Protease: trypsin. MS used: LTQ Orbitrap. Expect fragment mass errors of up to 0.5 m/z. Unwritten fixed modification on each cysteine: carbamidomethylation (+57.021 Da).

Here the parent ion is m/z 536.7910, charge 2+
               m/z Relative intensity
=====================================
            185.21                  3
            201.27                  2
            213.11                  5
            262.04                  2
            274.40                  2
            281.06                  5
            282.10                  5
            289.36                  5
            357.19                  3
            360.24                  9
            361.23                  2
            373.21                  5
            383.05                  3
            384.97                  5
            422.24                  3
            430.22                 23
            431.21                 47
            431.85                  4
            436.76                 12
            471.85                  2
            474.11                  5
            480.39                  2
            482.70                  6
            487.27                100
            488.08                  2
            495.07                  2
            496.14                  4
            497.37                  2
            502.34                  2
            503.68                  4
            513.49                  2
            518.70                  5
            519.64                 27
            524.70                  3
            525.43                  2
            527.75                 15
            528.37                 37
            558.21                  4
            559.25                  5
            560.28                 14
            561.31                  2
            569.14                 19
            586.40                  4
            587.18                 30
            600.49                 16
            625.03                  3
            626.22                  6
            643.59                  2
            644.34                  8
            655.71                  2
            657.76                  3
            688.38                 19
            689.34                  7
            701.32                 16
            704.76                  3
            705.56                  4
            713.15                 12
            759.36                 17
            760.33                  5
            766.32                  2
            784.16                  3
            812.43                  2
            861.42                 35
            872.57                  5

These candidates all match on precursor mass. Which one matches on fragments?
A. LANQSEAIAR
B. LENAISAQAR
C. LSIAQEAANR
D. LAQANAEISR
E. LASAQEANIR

C = LSIAQEAANR. The matched b and y ions number 5 for A, 2 for B, 15 for C, 6 for D and 3 for E.

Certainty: secure
Marked peaks: {"201.27": "b2", "360.24": "y3", "361.23": "y3 M+1", "431.21": "y4", "436.76": "y8++", "527.75": "prec-H2O++", "560.28": "y5", "561.31": "y5 M+1", "688.38": "y6", "689.34": "y6 M+1", "759.36": "y7", "760.33": "y7 M+1", "766.32": "b8-H2O"}